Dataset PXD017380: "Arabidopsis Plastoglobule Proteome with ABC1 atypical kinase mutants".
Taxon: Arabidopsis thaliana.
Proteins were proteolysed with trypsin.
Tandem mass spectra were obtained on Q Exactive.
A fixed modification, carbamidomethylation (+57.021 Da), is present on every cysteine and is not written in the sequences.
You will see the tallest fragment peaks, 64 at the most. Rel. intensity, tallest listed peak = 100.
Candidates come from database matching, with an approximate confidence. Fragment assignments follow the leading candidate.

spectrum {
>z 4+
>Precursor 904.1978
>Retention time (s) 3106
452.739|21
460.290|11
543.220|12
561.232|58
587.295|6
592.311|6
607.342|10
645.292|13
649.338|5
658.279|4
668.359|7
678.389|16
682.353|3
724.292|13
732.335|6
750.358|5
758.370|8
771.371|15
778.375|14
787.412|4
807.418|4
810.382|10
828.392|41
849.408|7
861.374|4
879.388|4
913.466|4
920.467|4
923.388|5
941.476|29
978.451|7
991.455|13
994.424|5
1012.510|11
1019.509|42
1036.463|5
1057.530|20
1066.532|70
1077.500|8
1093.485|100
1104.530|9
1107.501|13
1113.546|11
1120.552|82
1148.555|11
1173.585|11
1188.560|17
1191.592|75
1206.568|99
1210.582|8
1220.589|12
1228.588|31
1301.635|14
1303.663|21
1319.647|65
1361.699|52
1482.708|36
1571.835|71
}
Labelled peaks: {"y5": 607.342, "y6 +A": 678.389, "y7 +E": 807.418, "y8++ +P": 452.739, "y9 +D": 1019.509, "y10 +T": 1120.552, "y11 +A": 1191.592, "y13 +GL": 1361.699, "y15 +PL": 1571.835, "y21++": 1066.532, "b7": 592.311, "b8 +G": 649.338, "b9 +E": 778.375, "b10 +A": 849.408, "b11 +E": 978.451, "b12 +D": 1093.485, "b13 +L": 1206.568, "b14 +L": 1319.647, "b15 +Y": 1482.708, "y11-H2O": 1173.585, "y11-H2O++": 587.295, "y21-H2O++": 1057.530, "b13-H2O": 1188.560, "b14-H2O": 1301.635, "internal PGGSFD": 561.232, "internal PEAFAE": 645.292}
Leading candidate: VAGN[-17.0265]GPLGEAEDLLYPGGSFDPLGLATDPEAFAELK, 0.65 / something else, 0.35
Neutral mass: 3612.762 Da